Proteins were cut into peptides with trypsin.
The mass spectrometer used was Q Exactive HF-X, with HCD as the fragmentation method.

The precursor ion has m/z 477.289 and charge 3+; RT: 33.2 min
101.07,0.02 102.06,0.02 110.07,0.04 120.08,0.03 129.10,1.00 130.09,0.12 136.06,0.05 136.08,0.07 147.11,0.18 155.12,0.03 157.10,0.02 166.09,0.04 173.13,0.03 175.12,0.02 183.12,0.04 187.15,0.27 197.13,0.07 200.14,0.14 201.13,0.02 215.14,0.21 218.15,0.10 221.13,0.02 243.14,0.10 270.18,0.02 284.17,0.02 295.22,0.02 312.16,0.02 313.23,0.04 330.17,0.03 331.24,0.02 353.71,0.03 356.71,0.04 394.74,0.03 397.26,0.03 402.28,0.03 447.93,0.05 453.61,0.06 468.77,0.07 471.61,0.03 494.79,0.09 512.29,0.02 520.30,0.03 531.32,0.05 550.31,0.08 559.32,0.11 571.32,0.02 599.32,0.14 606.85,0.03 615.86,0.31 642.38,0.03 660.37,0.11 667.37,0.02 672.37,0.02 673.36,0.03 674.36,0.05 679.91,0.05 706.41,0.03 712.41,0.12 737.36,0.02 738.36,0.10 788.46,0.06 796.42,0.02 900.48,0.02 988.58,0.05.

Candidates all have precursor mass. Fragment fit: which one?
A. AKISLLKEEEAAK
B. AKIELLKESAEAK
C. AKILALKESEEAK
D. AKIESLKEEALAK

(D)
b and y ions matched in the spectrum: 10 for A, 11 for B, 9 for C and 17 for D.

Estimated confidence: confident
Interpreted peaks: y1+ +K = 147.11 | y2+ +A = 218.15 | y3+ +L = 331.24 | y4+ +A = 402.28 | y5+ +E = 531.32 | y6+ +E = 660.37 | y7+ +K = 788.46 | y7++ = 394.74 | y9+ +SL = 988.58 | y9++ = 494.79 | y10++ +E = 559.32 | y11++ +I = 615.86 | y12++ +K = 679.91 | y12+++ = 453.61 | b2+ +AK = 200.14 | b3+ +I = 313.23 | b10++ = 550.31 | b11++ +L = 606.85 | b12++ +A = 642.38 | y1-H2O+ = 129.10 | y1-NH3+ = 130.09 | y2-NH3+ = 201.13 | b2-NH3+ = 183.12 | b3-H2O+ = 295.22 | prec-NH3+++ = 471.61 | imm(E) = 102.06